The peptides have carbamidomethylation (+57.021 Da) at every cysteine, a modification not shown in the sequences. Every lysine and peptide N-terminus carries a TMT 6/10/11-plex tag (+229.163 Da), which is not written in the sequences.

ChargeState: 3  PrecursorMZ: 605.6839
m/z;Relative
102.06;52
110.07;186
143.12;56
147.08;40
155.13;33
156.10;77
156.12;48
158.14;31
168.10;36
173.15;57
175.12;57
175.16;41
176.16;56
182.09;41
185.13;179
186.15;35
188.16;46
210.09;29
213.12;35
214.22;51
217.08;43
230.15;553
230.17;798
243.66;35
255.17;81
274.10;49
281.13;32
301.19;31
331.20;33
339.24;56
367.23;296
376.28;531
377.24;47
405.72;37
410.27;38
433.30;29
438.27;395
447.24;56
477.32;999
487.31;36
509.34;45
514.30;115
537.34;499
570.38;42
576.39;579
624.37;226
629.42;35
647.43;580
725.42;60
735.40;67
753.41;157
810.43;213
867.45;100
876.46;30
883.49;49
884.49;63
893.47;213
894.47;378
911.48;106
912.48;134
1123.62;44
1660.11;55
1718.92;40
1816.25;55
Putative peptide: VASHWQQLM[Oxidation]LK [90%]
PTMs: oxidation on M9; Theoretical neutral mass: 1814.0279 Da; Explained intensity: 20%; Bonds covered: 3 of 10; From protein: Triple functional domain protein (TRIO, O75962); Position in protein: 992-1002; Taxon: Homo sapiens; Precursor neutral mass: 1814.030 Da
Fragment annotation: 110.07 is immonium H; 230.17 is cleaved tag; 376.28 is y1; 487.31 is b3; 624.37 is b4; 735.40 is y10-17(2+)

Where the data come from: Taxonomy: Homo sapiens. Recorded for this sample: strain: iPSC line with NKX2-1 GFP and SFTPC tdTomato reporters; material: iPSC-derived alveolar epithelial type 2 cells; genotype: doxycycline-inducible KRAS G12D in AAVS1; extract: whole proteome; tmt mix: doxycycline vs vehicle. Digestion enzyme: trypsin. MS used: Q Exactive HF-X. Fragment m/z values are singly charged equivalents where a charge could be assigned, and as recorded otherwise.